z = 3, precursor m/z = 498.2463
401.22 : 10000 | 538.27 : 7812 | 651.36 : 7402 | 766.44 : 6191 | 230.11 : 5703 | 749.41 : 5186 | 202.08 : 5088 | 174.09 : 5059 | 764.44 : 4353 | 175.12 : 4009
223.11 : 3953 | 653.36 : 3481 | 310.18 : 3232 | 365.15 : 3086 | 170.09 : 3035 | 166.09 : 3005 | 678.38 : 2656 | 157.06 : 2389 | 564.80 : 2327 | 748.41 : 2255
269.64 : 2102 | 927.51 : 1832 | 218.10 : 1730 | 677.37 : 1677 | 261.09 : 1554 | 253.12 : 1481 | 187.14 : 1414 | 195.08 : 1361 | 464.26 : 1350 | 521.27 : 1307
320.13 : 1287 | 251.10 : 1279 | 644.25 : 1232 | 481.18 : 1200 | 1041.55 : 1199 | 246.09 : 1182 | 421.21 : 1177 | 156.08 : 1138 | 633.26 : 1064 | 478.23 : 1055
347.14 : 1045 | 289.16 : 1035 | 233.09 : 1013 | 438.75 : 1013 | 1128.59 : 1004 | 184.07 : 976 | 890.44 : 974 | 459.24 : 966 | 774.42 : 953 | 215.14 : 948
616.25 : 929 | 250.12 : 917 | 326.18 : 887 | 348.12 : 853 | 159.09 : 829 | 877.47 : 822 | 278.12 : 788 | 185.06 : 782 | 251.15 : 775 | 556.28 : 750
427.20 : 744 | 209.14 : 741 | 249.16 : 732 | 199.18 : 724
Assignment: NSYSNYLLHPER 99%
PTMs: none
Elemental formula: C66H97N19O21
Calculated monoisotopic mass: 1491.7106 Da
Precursor mass error: +4.3 ppm
Share of listed intensity explained: 53%
Bond coverage: 9 of 11
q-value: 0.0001
Observed mass: 1491.717 Da
Order not fixed by the main ion series: N1-S2, P10-E11
Assigned peaks:
* 175.12 = y1
* 401.22 = y3
* 538.27 = y4
* 269.64 = y4 2+
* 651.36 = y5
* 326.18 = y5 2+
* 764.44 = y6
* 927.51 = y7
* 464.26 = y7 2+
* 1041.55 = y8
* 521.27 = y8 2+
* 1128.59 = y9
* 564.80 = y9 2+
* 202.08 = b2
* 365.15 = b3
* 556.28 = y9-NH3 2+
* 184.07 = b2-H2O
* 185.06 = b2-NH3
* 347.14 = b3-H2O
* 348.12 = b3-NH3
* 174.09 = a2
* 223.11 = SY-CO internal
* 233.09 = SY-H2O internal
* 250.12 = NY-CO internal
* 251.10 = SY internal
* 251.15 = LH internal
* 278.12 = NY internal
* 478.23 = SNYL internal

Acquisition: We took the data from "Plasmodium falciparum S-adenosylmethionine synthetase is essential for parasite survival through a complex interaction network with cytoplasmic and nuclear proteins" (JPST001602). Conditions of this sample: organism: Plasmodium falciparum; strain: NF54; extract: streptavidin pull-down of biotinylated proteins; method: nanoLC-MS/MS Orbitrap Exploris 480 DDA positive mode. Peptides were generated by digestion with trypsin. MS2 fragmentation method: HCD.